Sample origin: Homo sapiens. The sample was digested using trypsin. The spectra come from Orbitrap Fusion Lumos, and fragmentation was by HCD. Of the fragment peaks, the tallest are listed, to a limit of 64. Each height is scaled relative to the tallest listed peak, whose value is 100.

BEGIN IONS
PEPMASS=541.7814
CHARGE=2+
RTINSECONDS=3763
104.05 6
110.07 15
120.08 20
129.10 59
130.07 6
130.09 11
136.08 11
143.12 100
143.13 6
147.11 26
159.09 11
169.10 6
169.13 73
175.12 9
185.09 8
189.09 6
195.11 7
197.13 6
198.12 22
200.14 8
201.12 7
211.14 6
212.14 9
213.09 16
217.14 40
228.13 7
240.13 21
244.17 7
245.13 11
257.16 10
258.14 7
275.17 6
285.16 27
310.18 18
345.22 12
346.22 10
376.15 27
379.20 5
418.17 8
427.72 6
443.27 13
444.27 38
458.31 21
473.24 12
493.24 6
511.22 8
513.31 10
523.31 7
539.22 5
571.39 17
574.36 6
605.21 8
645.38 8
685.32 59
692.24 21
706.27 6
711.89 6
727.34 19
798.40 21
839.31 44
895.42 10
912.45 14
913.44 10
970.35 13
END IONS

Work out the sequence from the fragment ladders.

At charge 2+, a precursor m/z of 541.7814 gives a neutral mass of 1081.548 Da.

In the y series, reading runs from the C-terminus and begins at water plus a proton (19.018):
y1 147.11: +128.09 = K
y2 310.18: +163.07 = Y
y3 473.24: +163.06 = Y
y5 685.32: +212.08 = a gap that fits D + P (order open)
y6 798.40: +113.08 = L/I
y7 912.45: +114.05 = N
From the last y ion up to MH+: 170.11 = L/I with the terminal +57.02

The steps fix [Carbamidomethyl]-LNL[212.08]YYK, where a mass stands for residues that they leave open. L = Leu or Ile.

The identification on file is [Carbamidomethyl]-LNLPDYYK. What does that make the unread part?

Gap 212.08 -> PD (212.080)
Whole peptide: calculated 1081.544 Da, measured 1081.548.

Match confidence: 90%
Peak identities: a1 143.12, y1-H2O 129.10, y5 685.32, b2 285.16, internal PDY 376.15, y1 147.11, y6 798.40, y2 310.18, y7 912.45, y3 473.24, immonium Y 136.08, y1-NH3 130.09, y7-NH3 895.42, a2 257.16, internal PDYY 539.22